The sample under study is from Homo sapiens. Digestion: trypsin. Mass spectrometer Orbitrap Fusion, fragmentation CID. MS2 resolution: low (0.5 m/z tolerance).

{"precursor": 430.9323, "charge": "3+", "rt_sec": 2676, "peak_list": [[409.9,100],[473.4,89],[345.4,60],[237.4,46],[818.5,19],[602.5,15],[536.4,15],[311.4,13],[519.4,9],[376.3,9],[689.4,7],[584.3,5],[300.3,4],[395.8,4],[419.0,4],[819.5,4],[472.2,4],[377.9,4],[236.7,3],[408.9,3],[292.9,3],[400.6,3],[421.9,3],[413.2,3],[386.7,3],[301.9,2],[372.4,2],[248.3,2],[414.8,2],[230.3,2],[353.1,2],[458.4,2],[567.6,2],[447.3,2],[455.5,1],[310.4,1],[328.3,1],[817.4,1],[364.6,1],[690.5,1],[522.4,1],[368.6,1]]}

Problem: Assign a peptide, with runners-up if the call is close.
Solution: [TMT6plex]-AAFK[Acetyl]EPK[TMT6plex]
Chance of being right: 99%

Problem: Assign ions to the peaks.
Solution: 237.4 -> y2^2, 345.4 -> b4^2, 372.4 -> b2, 376.3 -> y1, 386.7 -> y4^2, 409.9 -> b5^2, 473.4 -> y2, 519.4 -> b3, 584.3 -> y3-H2O, 602.5 -> y3, 689.4 -> b4, 690.5 -> b4+i, 818.5 -> b5, 819.5 -> b5+i